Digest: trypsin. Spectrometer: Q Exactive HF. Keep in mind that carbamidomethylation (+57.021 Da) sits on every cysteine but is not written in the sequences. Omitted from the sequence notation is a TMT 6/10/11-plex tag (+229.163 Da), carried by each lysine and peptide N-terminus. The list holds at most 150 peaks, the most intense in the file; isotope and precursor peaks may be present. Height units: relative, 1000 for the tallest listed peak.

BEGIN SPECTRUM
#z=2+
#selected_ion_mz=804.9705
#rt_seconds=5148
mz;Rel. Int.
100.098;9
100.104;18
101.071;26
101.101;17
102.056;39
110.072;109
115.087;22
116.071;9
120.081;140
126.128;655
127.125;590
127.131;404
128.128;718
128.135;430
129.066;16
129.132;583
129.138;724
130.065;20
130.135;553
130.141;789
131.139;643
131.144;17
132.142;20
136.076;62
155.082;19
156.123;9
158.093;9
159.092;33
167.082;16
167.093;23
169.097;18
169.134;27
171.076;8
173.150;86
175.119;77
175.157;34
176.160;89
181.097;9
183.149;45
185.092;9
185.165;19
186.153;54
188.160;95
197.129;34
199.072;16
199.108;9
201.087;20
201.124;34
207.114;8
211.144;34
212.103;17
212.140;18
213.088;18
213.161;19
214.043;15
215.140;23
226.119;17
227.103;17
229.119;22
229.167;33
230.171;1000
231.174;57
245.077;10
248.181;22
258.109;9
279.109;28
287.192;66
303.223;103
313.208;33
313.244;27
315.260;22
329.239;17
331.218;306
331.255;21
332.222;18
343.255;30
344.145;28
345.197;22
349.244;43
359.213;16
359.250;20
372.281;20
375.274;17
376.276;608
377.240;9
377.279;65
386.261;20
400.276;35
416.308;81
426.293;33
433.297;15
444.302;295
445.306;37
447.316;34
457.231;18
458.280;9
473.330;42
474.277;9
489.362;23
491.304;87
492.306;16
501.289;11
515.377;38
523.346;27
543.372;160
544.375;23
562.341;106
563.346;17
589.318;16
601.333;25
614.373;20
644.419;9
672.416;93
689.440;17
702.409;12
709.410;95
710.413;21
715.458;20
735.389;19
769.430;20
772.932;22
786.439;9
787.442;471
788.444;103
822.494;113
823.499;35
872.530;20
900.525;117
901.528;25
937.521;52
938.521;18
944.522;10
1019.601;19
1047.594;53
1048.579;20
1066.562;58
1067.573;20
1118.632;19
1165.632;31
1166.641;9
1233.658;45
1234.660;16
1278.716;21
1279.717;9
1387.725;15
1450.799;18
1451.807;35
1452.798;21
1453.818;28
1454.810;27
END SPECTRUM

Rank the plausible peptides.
{"TLVEDLFADK": "99%"}

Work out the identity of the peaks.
[(376.28, "y1+"), (491.30, "y2+"), (562.34, "y3+"), (709.41, "y4+"), (822.49, "y5+"), (937.52, "y6+"), (1066.56, "y7+"), (1165.63, "y8+"), (1278.72, "y9+"), (331.22, "b1+"), (444.30, "b2+"), (543.37, "b3+"), (672.42, "b4+"), (787.44, "b5+"), (900.53, "b6+"), (1047.59, "b7+"), (1118.63, "b8+"), (1233.66, "b9+"), (359.25, "y1-NH3+"), (474.28, "y2-NH3+"), (426.29, "b2-H2O+"), (769.43, "b5-H2O+"), (303.22, "a1+"), (416.31, "a2+"), (515.38, "a3+"), (644.42, "a4+"), (872.53, "a6+"), (1019.60, "a7+"), (185.17, "internal-LV-CO"), (201.12, "internal-VE-CO"), (213.16, "internal-LV"), (229.12, "internal-VE"), (245.08, "internal-ED"), (344.15, "internal-VED"), (457.23, "internal-LVED"), (102.06, "imm E"), (120.08, "imm F"), (230.17, "whole tag"), (126.13, "tag reporter"), (127.13, "tag reporter"), (127.13, "tag reporter"), (128.13, "tag reporter"), (128.14, "tag reporter"), (129.13, "tag reporter"), (129.14, "tag reporter"), (130.14, "tag reporter"), (130.14, "tag reporter"), (131.14, "tag reporter"), (131.14, "tag reporter"), (132.14, "tag reporter isotope"), (231.17, "whole tag isotope"), (332.22, "b1+ isotope"), (377.28, "y1+ isotope"), (445.31, "b2+ isotope"), (492.31, "y2+ isotope"), (544.38, "b3+ isotope"), (563.35, "y3+ isotope"), (710.41, "y4+ isotope"), (788.44, "b5+ isotope"), (823.50, "y5+ isotope"), (901.53, "b6+ isotope"), (938.52, "y6+ isotope"), (1067.57, "y7+ isotope"), (1166.64, "y8+ isotope"), (1234.66, "b9+ isotope"), (1279.72, "y9+ isotope")]

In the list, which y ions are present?
y1, y2, y3, y4, y5, y6, y7, y8 and y9.

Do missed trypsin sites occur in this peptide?
Zero missed sites.